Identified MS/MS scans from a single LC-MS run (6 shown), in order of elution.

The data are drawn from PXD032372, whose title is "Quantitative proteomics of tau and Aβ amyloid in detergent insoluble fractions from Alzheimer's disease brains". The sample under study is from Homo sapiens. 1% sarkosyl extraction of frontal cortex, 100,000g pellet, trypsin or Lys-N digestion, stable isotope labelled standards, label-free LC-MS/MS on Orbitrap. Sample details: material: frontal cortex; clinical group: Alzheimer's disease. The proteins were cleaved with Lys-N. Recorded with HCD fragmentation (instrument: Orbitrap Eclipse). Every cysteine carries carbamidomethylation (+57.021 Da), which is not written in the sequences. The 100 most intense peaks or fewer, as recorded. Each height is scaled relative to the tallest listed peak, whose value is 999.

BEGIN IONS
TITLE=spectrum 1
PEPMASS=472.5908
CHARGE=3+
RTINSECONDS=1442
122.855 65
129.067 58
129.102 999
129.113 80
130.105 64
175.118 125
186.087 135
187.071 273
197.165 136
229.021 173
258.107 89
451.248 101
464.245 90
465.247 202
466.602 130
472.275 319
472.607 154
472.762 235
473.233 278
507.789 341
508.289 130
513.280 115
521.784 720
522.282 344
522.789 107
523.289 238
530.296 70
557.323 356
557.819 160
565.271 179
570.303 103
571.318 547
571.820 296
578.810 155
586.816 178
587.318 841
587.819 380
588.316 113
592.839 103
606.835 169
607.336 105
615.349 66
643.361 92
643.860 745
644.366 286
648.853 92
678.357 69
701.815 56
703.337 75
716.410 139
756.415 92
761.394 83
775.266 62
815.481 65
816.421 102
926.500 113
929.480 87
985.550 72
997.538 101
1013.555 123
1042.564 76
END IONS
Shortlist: {"KSASAAQRELVAQG": 0.90}
Mods: none; Cleavages seen: 4 of 13; Source protein: Talin-2 (TLN2, Q9Y4G6); Taxon: Homo sapiens
Ion assignments: Imm-R = 129.11; y2-H2O+ = 186.09; y2-NH3+ = 187.07; y3-NH3+ = 258.11; b9++ = 465.25; b10++ = 521.78; b10++ isotope = 522.28; b10++ 2nd isotope = 522.79; b11++ = 571.32; b11++ isotope = 571.82; b12++ = 606.84; b12++ isotope = 607.34; b9+ = 929.48; b10+ = 1042.56

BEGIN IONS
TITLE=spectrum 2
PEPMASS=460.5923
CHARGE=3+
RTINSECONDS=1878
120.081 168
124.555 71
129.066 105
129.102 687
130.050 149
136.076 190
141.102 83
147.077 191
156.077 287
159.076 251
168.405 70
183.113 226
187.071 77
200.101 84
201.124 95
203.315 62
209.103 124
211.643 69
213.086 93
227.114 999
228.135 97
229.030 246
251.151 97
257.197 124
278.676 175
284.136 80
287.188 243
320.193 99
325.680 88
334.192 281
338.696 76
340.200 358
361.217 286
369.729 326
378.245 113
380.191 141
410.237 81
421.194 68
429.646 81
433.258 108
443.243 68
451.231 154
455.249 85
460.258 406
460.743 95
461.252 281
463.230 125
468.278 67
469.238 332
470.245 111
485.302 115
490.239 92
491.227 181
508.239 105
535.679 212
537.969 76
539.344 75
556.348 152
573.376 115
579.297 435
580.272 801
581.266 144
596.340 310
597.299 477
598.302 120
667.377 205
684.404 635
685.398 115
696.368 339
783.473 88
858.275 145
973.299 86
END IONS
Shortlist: {"KKLDAQVQELHA": 0.99}
Mods: none; Cleavages seen: 8 of 11; Source protein: Myosin-10 (MYH10, P35580); Taxon: Homo sapiens
Ion assignments: b2++ = 129.10; int DA-CO = 159.08; int DA = 187.07; int AQ = 200.10; y2-H2O+ = 209.10; y2+ = 227.11; int QV = 228.14; int LH = 251.15; b2+ = 257.20; b5++ = 278.68; b6-NH3++ = 334.19; y3+ = 340.20; int ELH = 380.19; y4-H2O+ = 451.23; b4-NH3+ = 468.28; y4+ = 469.24; y4+ isotope = 470.25; b4+ = 485.30; b5+ = 556.35; y5-NH3+ = 580.27; y5+ = 597.30; y5+ isotope = 598.30; b6-NH3+ = 667.38; b6+ = 684.40; y6+ = 696.37; b7+ = 783.47

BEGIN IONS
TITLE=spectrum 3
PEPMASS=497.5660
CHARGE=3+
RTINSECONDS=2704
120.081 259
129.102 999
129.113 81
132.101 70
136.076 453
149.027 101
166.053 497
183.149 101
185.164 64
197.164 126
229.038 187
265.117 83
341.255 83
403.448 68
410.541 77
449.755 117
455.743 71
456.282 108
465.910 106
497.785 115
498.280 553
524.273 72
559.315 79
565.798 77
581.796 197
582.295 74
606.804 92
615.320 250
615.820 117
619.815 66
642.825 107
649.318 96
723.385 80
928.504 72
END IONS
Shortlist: {"KLVDSKNFDDYM(ox)": 0.90}
Mods: oxidation on M12; Cleavages seen: 5 of 11; Source protein: Fatty acid-binding protein, heart (FABP3, P05413); Taxon: Homo sapiens
Ion assignments: Imm-F = 120.08; Imm-Y = 136.08; y1+ = 166.05; y2-CH4SO+ = 265.12; b3+ = 341.26; b4+ = 456.28; b9++ = 524.27; b10++ = 581.80; b10++ isotope = 582.30

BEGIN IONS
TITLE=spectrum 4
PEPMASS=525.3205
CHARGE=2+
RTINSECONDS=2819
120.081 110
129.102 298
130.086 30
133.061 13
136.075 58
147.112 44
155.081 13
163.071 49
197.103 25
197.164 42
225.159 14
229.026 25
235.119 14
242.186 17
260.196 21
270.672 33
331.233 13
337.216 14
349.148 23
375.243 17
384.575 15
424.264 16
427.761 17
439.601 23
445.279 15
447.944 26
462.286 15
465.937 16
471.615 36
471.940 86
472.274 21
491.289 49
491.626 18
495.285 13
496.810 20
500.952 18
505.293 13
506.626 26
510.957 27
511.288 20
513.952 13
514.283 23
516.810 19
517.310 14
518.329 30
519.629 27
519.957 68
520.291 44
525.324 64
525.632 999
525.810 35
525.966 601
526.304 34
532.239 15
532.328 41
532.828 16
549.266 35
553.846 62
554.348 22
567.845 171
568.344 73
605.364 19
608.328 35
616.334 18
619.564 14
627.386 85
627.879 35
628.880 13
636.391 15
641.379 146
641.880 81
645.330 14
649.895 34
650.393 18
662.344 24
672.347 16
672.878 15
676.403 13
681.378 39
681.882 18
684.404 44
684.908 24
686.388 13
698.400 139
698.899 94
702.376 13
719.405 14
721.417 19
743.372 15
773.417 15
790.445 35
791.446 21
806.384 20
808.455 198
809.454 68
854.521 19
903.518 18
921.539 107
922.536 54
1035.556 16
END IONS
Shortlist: {"KLSIYNALK": 0.99}
Mods: none; Cleavages seen: 7 of 8; Source protein: Plectin (PLEC, Q15149); Taxon: Homo sapiens
Ion assignments: y1-H2O+ = 129.10; y1-NH3+ = 130.09; Imm-Y = 136.08; y1+ = 147.11; b2-NH3+ = 225.16; b2+ = 242.19; y2+ = 260.20; y3+ = 331.23; int YNA = 349.15; y4+ = 445.28; precursor-NH3++ = 516.81; precursor-NH3++ isotope = 517.31; b5+ = 605.36; b6-NH3+ = 702.38; b6+ = 719.41; y6+ = 721.42; b7-NH3+ = 773.42; b7+ = 790.45; b7+ isotope = 791.45; y7+ = 808.46; y7+ isotope = 809.45; b8+ = 903.52; y8+ = 921.54; y8+ isotope = 922.54

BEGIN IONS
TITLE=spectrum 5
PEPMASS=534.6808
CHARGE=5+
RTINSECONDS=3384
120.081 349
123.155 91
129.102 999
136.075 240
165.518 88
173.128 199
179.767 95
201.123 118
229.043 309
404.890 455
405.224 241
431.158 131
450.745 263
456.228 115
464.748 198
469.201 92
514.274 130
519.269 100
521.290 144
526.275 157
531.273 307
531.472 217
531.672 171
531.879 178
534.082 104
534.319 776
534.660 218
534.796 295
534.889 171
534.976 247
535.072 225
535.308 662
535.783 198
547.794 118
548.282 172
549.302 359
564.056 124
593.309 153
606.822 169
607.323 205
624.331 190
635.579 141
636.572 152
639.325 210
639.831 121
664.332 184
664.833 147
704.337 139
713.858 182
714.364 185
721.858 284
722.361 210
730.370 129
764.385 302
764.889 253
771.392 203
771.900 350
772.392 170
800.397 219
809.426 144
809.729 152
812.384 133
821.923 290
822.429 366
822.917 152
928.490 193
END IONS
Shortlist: {"KLDRSGDGVVTVDDLRGVYSGRAHP": 0.90}
Mods: none; Cleavages seen: 8 of 24; Source protein: Calcyphosin (CAPS, Q13938); Taxon: Homo sapiens
Ion assignments: Imm-Y = 136.08; y5+++ = 179.77; y11+++ = 404.89; y11+++ isotope = 405.22; b9-NH3++ = 456.23; b9++ = 464.75; b10++ = 514.27; precursor-NH3^5 = 531.27; precursor-NH3^5 isotope = 531.47; precursor-NH3^5 2nd isotope = 531.67; y15+++ = 548.28; y11++ = 606.82; y11++ isotope = 607.32; y6+ = 624.33; y12++ = 664.33; y12++ isotope = 664.83; y13++ = 721.86; y13++ isotope = 722.36; y14++ = 771.39; y14++ isotope = 771.90; b8-NH3+ = 812.38; y15++ = 821.92; y15++ isotope = 822.43; b9+ = 928.49

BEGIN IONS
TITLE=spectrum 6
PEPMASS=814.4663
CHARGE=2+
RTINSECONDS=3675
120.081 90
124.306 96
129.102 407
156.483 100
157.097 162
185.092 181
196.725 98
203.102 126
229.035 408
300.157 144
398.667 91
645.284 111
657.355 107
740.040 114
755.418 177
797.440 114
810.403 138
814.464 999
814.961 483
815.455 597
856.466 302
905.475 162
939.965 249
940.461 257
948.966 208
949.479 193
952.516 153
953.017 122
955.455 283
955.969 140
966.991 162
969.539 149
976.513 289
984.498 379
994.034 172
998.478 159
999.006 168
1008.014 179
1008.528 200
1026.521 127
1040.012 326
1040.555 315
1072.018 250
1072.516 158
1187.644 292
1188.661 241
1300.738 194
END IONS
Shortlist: {"KAQLFALTGVQPARQ": 0.90}
Mods: none; Cleavages seen: 5 of 14; Source protein: Ubiquitin carboxyl-terminal hydrolase 14 (USP14, P54578); Taxon: Homo sapiens
Ion assignments: Imm-F = 120.08; y7+ = 755.42; precursor++ = 814.46; precursor++ isotope = 814.96; y8+ = 856.47; y9-NH3+ = 952.52; y9+ = 969.54; y11+ = 1187.64; y12+ = 1300.74